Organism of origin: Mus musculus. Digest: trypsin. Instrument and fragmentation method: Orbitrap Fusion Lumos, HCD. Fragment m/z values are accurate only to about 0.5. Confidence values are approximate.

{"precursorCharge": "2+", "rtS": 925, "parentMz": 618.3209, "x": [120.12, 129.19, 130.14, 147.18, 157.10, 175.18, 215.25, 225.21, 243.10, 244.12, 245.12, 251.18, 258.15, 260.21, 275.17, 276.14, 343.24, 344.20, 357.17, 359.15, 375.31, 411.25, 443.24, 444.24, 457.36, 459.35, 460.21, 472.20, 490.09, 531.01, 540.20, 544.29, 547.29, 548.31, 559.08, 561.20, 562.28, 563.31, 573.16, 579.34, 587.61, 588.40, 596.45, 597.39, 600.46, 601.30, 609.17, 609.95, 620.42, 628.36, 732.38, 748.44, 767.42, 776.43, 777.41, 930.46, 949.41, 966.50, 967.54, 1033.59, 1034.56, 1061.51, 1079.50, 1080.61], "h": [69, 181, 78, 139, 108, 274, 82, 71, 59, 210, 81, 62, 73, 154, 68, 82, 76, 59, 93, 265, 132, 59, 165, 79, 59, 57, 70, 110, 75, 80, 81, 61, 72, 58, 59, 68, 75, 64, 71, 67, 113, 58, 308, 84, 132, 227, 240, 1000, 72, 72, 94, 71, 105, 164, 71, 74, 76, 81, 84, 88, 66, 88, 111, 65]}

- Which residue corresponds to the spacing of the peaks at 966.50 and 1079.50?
  The spacing comes out at 113.00. That corresponds to leucine or isoleucine (L/I), residue mass 113.08.

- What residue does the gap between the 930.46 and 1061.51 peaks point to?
  Observed 131.05, residue mass 131.04, matched to methionine (M).

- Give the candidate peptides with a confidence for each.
  RLNYQTPGMR
How sure: 99%

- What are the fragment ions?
    175.18 y1+
  609.17 p-H2O++
  129.19 a1+
  443.24 y4-NH3+
  776.43 b6+
  1079.50 y9+
  157.10 y1-H2O+
  1061.51 b9+
  966.50 y8+
  540.20 y9++
  949.41 y8-NH3+
  930.46 b8+
  547.29 b4+
  777.41 b6+ iso1
  748.44 a6+
  460.21 y4+
  561.20 y5+
  1080.61 y9+ iso1
  544.29 y5-NH3+

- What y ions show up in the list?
  y1, y4, y5, y8 and y9.

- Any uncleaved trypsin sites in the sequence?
  Cleavage was missed after R1, for a total of 1.

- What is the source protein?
  Receptor-type tyrosine-protein phosphatase F (Ptprf, A2A8L5), residues 1309 to 1318.